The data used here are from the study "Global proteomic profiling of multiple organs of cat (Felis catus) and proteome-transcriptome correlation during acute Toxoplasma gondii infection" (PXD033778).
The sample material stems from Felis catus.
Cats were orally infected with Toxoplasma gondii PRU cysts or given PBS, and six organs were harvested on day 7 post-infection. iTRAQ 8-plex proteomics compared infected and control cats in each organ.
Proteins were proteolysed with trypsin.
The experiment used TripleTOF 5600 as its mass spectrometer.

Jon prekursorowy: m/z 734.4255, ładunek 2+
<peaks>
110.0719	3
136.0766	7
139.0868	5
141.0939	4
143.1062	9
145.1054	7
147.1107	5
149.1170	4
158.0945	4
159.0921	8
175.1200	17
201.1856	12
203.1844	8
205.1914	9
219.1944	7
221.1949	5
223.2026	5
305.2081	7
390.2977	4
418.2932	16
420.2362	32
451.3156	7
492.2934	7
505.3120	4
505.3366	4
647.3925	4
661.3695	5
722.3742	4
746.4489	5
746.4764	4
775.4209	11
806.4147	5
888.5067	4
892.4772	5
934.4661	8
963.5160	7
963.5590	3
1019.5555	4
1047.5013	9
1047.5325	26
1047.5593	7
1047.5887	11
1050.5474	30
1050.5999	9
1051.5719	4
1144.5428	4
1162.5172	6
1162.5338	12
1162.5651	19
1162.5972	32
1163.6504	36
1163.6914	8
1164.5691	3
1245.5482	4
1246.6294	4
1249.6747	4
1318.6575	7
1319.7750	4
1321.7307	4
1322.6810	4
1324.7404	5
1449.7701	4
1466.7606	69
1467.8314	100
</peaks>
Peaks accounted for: y1 175.12, y4 492.29, y6 722.37, y8 892.48, y9 963.52, y10 1050.55, b1 418.29, b4 647.39, b5 746.48, b8 1047.59, y1-NH3 158.09, a1 390.30, precursor 1467.83, tag ion 305.21
Potential peptides:
1) (+304.21)-LSAAVTEAFVR | 99%
Precursor error: -2.4 ppm
Intensity explained: 32%
Backbone bonds with an ion: 8 of 10
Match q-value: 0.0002
Protein's organism: Felis catus
Neutral mass: 1466.836 Da